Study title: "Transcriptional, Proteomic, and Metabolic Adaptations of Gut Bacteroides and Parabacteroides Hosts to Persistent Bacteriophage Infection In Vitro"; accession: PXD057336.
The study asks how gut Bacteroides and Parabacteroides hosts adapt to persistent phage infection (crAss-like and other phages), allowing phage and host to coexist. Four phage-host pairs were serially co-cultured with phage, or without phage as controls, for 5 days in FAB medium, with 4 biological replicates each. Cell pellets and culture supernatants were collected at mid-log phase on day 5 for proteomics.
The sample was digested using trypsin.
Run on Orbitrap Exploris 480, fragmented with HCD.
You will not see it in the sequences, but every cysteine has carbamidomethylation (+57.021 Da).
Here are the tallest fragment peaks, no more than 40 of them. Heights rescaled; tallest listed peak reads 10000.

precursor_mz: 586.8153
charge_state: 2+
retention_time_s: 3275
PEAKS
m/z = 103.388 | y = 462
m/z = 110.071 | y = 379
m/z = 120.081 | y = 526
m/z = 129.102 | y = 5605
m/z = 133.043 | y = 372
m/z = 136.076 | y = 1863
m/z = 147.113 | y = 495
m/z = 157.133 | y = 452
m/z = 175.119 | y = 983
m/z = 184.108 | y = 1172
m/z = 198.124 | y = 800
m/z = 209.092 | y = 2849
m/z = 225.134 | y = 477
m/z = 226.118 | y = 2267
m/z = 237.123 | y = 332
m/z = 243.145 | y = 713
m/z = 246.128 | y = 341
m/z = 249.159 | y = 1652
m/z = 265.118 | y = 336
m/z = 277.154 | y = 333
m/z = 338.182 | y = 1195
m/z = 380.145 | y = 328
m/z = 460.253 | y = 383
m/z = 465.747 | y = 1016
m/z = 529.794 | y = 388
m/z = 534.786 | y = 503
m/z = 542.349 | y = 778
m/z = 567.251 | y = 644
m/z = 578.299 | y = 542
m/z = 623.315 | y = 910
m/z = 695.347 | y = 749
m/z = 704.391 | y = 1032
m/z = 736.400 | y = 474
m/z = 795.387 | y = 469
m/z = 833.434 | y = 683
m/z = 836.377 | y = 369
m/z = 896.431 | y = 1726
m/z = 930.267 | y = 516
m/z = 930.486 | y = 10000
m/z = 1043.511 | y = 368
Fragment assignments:
* 175.119 = y1 +R
* 704.391 = y5
* 833.434 = y6 +E
* 930.486 = y7 +P
* 465.747 = y7(2+)
* 529.794 = y8(2+) +K
* 243.145 = b2 +NK
* 225.134 = b2-H2O
* 226.118 = b2-NH3
* 578.299 = precursor-NH3(2+)
Likeliest peptide: NKPEWMIVR (prob. 99%)
Modifications: none
Formula: C53H85N15O13S
Cleavages seen: 5 of 8
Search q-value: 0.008
Neutral mass: 1171.616 Da
Residues whose order the peaks leave open: W5-V8